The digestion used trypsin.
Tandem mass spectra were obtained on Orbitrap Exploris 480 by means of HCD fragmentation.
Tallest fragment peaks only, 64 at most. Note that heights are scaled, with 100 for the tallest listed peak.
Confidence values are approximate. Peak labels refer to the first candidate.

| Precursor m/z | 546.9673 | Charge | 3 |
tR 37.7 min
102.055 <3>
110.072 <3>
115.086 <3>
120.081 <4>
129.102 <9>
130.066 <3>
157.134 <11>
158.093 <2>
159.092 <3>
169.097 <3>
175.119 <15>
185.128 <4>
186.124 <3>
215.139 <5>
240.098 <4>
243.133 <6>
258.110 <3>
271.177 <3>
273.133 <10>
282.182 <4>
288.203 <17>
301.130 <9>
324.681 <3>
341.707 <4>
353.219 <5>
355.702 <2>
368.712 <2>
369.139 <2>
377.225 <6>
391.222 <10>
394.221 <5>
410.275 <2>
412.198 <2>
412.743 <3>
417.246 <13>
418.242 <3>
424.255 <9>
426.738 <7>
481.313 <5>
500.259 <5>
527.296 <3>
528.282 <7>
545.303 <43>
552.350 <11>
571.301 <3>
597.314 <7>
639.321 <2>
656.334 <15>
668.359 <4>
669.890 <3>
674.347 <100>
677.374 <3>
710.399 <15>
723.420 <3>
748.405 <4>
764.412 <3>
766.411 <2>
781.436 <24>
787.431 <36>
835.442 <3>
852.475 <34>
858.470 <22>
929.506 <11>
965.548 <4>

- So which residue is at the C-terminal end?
  It is arginine (R).

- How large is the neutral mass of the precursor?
  Mass (neutral) 1637.880 Da, computed as (m/z − 1.00728) × 3.

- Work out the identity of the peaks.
  175.119 -> y1 +R, 288.203 -> y2 +L, 417.246 -> y3 +E, 545.303 -> y4 +Q, 674.347 -> y5 +E, 787.431 -> y6 +I, 394.221 -> y6++, 858.470 -> y7 +A, 929.506 -> y8 +A, 669.890 -> y12++, 301.130 -> b2 +NW, 597.314 -> b5 +KPA, 710.399 -> b6 +L, 355.702 -> b6++, 781.436 -> b7 +A, 391.222 -> b7++, 852.475 -> b8 +A, 426.738 -> b8++, 965.548 -> b9 +I, 158.093 -> y1-NH3, 271.177 -> y2-NH3, 527.296 -> y4-H2O, 528.282 -> y4-NH3, 656.334 -> y5-H2O, 412.198 -> b3-NH3, 764.412 -> b7-NH3, 835.442 -> b8-NH3, 273.133 -> a2, 157.134 -> int(AL-CO), 169.097 -> int(PA), 185.128 -> int(AL), 215.139 -> int(IE-CO), 240.098 -> int(EQ-H2O), 243.133 -> int(IE), 258.110 -> int(EQ), 282.182 -> int(PAL), 353.219 -> int(PALA), 410.275 -> int(KPAL), 424.255 -> int(PALAA), 102.055 -> imm. E, 159.092 -> imm. W

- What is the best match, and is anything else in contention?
  1. NWKPALAAIEQELR, 0.90

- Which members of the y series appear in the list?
  y1, y2, y3, y4, y5, y6, y7, y8 and y12.